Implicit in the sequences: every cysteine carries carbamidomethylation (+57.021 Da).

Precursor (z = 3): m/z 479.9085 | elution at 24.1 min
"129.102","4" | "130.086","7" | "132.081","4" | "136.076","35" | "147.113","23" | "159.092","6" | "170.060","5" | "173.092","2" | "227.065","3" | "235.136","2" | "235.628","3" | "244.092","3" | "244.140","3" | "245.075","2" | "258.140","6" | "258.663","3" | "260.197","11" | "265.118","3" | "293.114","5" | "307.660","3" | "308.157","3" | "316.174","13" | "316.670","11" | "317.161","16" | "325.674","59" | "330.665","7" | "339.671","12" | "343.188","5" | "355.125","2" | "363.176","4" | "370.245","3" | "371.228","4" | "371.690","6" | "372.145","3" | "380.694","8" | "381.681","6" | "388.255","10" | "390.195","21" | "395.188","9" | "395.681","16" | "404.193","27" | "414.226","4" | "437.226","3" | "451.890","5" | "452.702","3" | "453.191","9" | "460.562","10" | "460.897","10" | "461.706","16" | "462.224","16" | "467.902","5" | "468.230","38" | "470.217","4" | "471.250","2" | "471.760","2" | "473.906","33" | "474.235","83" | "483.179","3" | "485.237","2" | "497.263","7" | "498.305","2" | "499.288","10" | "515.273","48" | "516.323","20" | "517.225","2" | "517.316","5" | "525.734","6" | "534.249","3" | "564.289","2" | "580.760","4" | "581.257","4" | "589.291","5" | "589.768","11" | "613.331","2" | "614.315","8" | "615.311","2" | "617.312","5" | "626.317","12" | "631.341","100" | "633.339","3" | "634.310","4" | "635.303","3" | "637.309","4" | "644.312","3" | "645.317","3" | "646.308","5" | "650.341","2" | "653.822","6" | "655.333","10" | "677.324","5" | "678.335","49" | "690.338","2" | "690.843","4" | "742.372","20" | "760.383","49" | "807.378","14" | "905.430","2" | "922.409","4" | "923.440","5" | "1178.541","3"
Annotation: 129.102 y(1)-H2O, 130.086 y(1)-NH3, 136.076 imm. Y, 147.113 y(1), 159.092 imm. W, 173.092 int(AT), 227.065 int(ED-H2O), 244.092 int(DQ), 245.075 int(ED), 258.140 b(4)++, 258.663 y(4)++, 260.197 y(2), 265.118 int(TY), 293.114 int(YE), 307.660 y(5)-NH3++, 316.174 y(5)++, 330.665 b(5)-H2O++, 339.671 b(5)++, 343.188 b(2), 370.245 y(3)-H2O, 371.228 y(3)-NH3, 371.690 y(6)-H2O++, 380.694 y(6)++, 388.255 y(3), 395.188 b(6)-H2O++, 395.681 b(6)-NH3++, 404.193 b(6)++, 414.226 b(3), 452.702 b(7)-H2O++, 453.191 b(7)-NH3++, 461.706 b(7)++, 462.224 y(7)++, 473.906 p-H2O+++, 474.235 p-NH3+++, 485.237 int(DQQI), 497.263 b(4)-H2O, 498.305 y(4)-H2O, 499.288 y(4)-NH3, 515.273 b(4), 517.225 b(8)-NH3++, 525.734 b(8)++, 580.760 b(9)-H2O++, 581.257 b(9)-NH3++, 589.768 b(9)++, 613.331 y(5)-H2O, 614.315 y(5)-NH3, 617.312 y(10)-H2O++, 626.317 y(10)++, 631.341 y(5), 646.308 b(10)++, 650.341 a(5), 678.335 b(5), 742.372 y(6)-H2O, 760.383 y(6), 807.378 b(6), 905.430 y(7)-H2O, 922.409 b(7), 923.440 y(7)
Likeliest peptide: WRATYEDQQIK [0.99]
Modified residues: none
Formula: C64H96N18O20
Monoisotopic mass: 1436.7048 Da
Share of listed intensity explained: 71%
Bond coverage: 10 of 10
Order not fixed by the main ion series: none

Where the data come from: Recorded for this sample: run type: standard. The peptide ions were fragmented by HCD. These are synthetic peptides, not a digest.